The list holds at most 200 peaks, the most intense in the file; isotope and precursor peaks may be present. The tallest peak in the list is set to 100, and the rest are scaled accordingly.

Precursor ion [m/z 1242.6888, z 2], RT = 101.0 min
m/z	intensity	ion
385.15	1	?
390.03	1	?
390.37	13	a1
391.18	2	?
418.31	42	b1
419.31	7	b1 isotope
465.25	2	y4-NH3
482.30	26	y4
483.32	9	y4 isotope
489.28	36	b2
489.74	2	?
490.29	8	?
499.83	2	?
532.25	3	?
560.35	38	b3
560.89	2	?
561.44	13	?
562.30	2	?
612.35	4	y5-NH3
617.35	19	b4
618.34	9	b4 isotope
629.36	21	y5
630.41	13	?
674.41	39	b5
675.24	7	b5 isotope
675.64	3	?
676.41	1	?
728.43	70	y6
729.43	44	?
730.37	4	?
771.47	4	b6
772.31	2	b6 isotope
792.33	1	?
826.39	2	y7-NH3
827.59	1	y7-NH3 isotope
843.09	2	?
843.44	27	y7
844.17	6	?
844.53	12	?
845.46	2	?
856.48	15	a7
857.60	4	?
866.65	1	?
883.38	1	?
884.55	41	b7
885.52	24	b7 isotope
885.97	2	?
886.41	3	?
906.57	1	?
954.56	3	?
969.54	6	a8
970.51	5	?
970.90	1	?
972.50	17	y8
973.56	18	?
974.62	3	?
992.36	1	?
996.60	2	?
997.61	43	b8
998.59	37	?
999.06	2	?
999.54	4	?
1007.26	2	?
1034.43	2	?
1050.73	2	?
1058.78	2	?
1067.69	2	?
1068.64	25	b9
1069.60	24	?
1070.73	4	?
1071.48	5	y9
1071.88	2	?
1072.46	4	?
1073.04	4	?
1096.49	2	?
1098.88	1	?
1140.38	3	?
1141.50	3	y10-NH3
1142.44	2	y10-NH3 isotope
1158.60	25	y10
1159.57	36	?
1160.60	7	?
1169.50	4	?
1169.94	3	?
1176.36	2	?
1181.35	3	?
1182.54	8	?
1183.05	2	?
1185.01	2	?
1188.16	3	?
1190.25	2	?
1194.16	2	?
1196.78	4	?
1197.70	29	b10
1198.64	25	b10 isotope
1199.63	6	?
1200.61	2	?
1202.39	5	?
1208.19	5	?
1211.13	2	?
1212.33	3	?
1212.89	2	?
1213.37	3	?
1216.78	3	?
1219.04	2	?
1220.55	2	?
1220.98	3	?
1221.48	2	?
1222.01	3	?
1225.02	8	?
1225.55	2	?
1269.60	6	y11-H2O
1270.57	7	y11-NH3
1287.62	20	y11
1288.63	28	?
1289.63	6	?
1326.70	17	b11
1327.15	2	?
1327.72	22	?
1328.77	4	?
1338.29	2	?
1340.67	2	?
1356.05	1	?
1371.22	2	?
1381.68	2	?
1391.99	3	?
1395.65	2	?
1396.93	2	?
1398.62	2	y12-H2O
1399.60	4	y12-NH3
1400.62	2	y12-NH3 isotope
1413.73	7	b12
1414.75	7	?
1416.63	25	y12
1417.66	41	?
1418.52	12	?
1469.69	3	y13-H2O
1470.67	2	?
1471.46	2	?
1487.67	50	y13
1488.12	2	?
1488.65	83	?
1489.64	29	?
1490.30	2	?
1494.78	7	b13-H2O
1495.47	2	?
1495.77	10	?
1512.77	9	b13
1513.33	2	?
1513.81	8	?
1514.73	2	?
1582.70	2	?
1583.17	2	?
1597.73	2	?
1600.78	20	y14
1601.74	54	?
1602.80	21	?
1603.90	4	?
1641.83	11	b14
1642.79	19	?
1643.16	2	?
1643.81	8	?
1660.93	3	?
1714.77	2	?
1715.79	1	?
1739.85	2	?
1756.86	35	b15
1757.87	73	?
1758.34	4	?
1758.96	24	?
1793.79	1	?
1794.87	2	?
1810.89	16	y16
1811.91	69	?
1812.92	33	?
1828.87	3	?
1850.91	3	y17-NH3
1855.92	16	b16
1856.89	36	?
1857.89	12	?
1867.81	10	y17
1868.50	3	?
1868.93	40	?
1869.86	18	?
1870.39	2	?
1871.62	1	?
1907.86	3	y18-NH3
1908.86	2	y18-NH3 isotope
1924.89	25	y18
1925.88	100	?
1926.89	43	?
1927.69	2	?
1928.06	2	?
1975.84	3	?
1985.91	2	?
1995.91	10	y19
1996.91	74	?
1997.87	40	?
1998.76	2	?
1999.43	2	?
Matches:
1) [+304.2071]-IAAGGPILAEESVEDVFPLPR [high, 99%]
Matched intensity: 41%
Bond coverage: 17 of 20
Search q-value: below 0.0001
Observed mass: 2483.363 Da
Order taken from the database: P18-R21

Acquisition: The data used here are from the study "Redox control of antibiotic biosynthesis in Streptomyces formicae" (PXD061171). Taxonomy: Streptomyces formicae. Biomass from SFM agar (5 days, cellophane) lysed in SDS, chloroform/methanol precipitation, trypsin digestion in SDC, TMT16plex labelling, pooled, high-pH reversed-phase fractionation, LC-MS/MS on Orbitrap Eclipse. The peptides come from proteins digested with trypsin. Data were collected with CID fragmentation on Orbitrap Eclipse. Expect fragment mass errors of up to 0.5 m/z.